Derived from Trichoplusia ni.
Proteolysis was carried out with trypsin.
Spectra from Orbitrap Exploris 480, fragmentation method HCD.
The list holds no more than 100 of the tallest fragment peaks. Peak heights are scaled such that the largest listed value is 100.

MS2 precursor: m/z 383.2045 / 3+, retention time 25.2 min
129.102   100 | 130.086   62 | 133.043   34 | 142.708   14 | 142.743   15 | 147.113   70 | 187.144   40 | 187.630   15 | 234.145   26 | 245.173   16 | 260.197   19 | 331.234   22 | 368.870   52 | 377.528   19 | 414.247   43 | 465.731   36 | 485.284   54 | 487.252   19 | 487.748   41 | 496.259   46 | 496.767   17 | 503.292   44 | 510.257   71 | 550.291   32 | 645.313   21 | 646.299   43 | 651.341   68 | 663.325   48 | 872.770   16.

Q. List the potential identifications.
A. (+43.01)-LRTAC(+57.02)ERAK (good)

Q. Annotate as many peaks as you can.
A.
ion	m/z
a_1	129.10
y_1-NH3	130.09
imm(C(cam))	133.04
y_1	147.11
y_3(2+)	187.63
parent-NH3(3+)	377.53
b_3	414.25
b_7(2+)	465.73
b_4	485.28
y_8-H2O(2+)	487.25
y_8-NH3(2+)	487.75
y_8(2+)	496.26
y_4	503.29
b_5	645.31
y_5-NH3	646.30
y_5	663.33

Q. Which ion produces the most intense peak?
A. Assignment for m/z 129.102: a_1, i.e. the first residue (L), charge 1+, minus CO.

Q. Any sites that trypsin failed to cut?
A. Count: 2. Location: after R2 and R7.

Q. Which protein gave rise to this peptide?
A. Heat shock 70 kDa protein cognate 4 (LOC113506423, A0A7E5WY23), residues 265 to 273; number of other genes with the same peptide: 3.